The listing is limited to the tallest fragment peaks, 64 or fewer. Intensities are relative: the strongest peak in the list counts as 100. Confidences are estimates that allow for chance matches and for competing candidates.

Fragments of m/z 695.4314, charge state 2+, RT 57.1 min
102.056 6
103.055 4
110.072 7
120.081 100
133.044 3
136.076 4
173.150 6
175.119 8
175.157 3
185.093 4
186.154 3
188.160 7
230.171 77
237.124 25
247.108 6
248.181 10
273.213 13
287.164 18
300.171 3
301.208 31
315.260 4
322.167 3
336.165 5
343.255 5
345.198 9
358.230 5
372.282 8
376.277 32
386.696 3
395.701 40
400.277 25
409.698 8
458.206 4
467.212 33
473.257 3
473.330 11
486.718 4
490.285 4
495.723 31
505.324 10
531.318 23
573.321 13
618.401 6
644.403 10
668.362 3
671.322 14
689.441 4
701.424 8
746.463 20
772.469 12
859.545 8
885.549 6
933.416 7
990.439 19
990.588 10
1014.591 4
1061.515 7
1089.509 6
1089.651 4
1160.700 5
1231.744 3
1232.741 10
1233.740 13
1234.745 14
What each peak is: 376.277 y1, 505.324 y2, 618.401 y3, 689.441 y4, 746.463 y5, 859.545 y6, 990.588 y7, 1089.651 y8, 301.208 b1, 400.277 b2, 531.318 b3, 644.403 b4, 701.424 b5, 885.549 b7, 1014.591 b8, 273.213 a1, 372.282 a2, 102.056 E immonium, 230.171 whole tag
Best hit: [TMT6plex]-AVMIGAIEK[TMT6plex] 0.99
Chemical formula: C57[13C]8H114N12[15N]2O16S
Bond coverage: 8 of 8
Species: Oreochromis niloticus
Observed mass: 1388.848 Da

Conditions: Species of origin: Oreochromis niloticus niloticus. Conditions of this sample: fraction: 5. The digest was prepared with trypsin. Acquisition details: instrument Q Exactive, fragmentation HCD.